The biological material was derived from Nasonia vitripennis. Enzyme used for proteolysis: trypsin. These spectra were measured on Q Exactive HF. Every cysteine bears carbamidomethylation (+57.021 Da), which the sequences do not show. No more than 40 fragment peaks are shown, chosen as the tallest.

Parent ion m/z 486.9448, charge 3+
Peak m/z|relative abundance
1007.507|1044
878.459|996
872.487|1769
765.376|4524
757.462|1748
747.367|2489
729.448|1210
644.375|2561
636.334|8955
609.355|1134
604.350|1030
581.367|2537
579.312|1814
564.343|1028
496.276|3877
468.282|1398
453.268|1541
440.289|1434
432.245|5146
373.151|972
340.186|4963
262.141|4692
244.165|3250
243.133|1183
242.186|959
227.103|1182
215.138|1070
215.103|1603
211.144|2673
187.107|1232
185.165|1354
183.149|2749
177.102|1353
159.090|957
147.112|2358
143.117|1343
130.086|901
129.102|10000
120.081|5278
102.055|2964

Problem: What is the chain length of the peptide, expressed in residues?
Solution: It contains 13 residues.

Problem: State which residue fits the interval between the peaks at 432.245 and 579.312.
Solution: A gap of 147.067 fits phenylalanine (F), residue mass 147.068.

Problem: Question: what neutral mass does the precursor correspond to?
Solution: The m/z less the proton mass (1.00728), all multiplied by 3, is 1457.813 Da.

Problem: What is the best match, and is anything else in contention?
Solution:
1) IKPLEIEGFGIDK	near certain

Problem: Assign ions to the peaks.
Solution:
- 102.055: imm. E
- 120.081: imm. F
- 129.102: y1-18
- 130.086: y1-17
- 147.112: y1
- 183.149: internal PL-28
- 211.144: internal PL
- 215.138: internal LE-28
- 242.186: b2
- 243.133: internal LE
- 262.141: y2
- 340.186: internal PLE
- 432.245: y4
- 453.268: internal PLEI
- 468.282: internal KPLE
- 564.343: b5-17
- 579.312: y5
- 581.367: b5
- 636.334: y6
- 747.367: y7-18
- 765.376: y7
- 878.459: y8
- 1007.507: y9

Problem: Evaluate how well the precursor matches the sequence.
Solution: The error is -0.3 ppm, given a calculated m/z of 486.9449.